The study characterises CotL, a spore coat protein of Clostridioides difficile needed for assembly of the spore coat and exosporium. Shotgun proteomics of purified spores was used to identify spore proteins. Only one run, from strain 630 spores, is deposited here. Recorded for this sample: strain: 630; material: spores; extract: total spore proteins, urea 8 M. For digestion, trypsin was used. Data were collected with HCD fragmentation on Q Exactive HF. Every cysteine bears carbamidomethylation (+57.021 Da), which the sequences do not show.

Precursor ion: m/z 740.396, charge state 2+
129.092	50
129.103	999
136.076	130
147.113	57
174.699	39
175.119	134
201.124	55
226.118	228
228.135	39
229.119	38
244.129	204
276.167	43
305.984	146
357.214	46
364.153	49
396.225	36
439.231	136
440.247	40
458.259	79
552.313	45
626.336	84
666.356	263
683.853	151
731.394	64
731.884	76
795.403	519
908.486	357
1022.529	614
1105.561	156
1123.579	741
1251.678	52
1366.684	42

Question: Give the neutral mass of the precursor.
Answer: That works out to 1478.777 Da: (m/z − 1.00728) × 2.

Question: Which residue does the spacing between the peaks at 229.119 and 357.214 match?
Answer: The residue mass of lysine (K) is 128.095, which matches the gap of 128.095.

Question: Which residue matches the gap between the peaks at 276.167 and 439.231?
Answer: Difference 163.064, in line with tyrosine (Y) (residue mass 163.063).

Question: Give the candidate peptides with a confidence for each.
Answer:
#1 IDKTNLENIYTR, 0.99

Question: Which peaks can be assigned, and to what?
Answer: 175.119 [y1 +R], 276.167 [y2 +T], 439.231 [y3 +Y], 552.313 [y4 +I], 666.356 [y5 +N], 795.403 [y6 +E], 908.486 [y7 +L], 1022.529 [y8 +N], 1123.579 [y9 +T], 1251.678 [y10 +K], 626.336 [y10++], 1366.684 [y11 +D], 683.853 [y11++], 229.119 [b2 +ID], 357.214 [b3 +K], 458.259 [b4 +T], 1105.561 [y9-H2O], 440.247 [b4-H2O], 201.124 [a2], 731.394 [prec-H2O++], 731.884 [prec-NH3++], 228.135 [internal NL], 244.129 [internal DK], 136.076 [Y immonium]

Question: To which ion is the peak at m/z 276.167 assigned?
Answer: The m/z 276.167 peak is y2, meaning the last 2 residues (TR), charge 1+.

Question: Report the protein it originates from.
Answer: tRNA(Ile)-lysidine synthase (tilS, Q181G3), residues 186 to 197.